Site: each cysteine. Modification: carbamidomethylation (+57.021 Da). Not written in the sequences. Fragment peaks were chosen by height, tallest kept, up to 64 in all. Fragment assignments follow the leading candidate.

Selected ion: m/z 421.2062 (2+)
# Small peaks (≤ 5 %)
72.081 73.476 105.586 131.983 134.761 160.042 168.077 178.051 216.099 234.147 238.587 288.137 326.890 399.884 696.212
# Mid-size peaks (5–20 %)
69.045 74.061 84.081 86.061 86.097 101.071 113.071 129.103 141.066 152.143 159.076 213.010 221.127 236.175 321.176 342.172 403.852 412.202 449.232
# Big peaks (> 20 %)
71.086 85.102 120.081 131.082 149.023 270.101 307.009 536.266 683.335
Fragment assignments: 74.061: Imm-T, 84.081: Imm-K-NH3, 101.071: Imm-Q, 120.081: Imm-F, 129.103: y1-H2O+, 131.082: a2+, 141.066: b2-H2O+, 159.076: b2+, 234.147: y2+, 288.137: b3-H2O+, 321.176: y3+, 342.172: y6++, 412.202: parent-H2O++, 449.232: y4+, 536.266: y5+, 683.335: y6+
Putative IDs:
1. GTFSQSSK [0.99]
Modifications: none | Formula: C35H56N10O14 | Protein match: Periplasmic chaperone PpiD (SAMN05444388_101527, A0A1M6QR55) | Protein's organism: Flavobacterium johnsoniae | Residues the ladder does not order: G1-T2, S7-K8

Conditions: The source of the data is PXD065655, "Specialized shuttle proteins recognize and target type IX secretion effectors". organism=Flavobacterium johnsoniae. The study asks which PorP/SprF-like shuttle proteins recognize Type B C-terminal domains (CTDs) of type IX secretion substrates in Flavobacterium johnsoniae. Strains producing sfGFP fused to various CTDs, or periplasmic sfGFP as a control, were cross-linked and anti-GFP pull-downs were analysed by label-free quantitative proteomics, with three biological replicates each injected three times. Conditions of this sample: strain: CJ1827 (streptomycin-resistant derivative of ATCC 17061); material: cell lysate; medium: Casitone Yeast Extract (CYE); extract: anti-GFP co-immunoprecipitation after DSSO cross-linking. Proteins were proteolysed with trypsin. Instrument used: Q Exactive Plus. The software merged each recognised isotope cluster into one peak at charge 1.